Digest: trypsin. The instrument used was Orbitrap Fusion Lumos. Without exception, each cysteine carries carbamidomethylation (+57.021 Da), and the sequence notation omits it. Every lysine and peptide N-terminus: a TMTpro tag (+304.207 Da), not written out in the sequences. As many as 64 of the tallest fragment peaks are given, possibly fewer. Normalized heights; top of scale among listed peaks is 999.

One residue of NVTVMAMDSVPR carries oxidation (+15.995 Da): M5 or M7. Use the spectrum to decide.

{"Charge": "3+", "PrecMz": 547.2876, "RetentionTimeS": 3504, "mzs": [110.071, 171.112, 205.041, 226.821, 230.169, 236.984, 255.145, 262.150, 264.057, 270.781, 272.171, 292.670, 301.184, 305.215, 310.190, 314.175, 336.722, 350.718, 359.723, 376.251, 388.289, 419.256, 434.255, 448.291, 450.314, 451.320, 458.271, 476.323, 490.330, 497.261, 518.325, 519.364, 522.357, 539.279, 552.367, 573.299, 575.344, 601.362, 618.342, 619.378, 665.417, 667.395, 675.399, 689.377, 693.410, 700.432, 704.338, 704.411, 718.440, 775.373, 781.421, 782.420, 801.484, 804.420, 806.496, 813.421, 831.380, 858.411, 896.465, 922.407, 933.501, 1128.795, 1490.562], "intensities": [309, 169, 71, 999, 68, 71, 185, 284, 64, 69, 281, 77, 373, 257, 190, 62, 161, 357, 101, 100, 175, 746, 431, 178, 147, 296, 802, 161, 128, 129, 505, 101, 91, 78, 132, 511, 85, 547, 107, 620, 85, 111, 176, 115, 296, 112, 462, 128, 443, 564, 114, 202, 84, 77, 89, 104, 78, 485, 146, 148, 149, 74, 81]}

Ion evidence (y6 at 704.338 and y7 at 775.373) fits M5, not M7. Position of the modification: M5. Written out: NVTVM[Oxidation]AMDSVPR.

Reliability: 0.99
Annotation:
  458.271 y4
  419.256 b1
  619.378 b3
  775.373 y7
  601.362 b3-H2O
  573.299 y5
  518.325 b2
  858.411 y8-CH4SO
  704.338 y6
  718.440 b4
  272.171 y2
  305.215 cleaved tag
  255.145 y2-NH3
  922.407 y8
  490.330 a2
  700.432 b4-H2O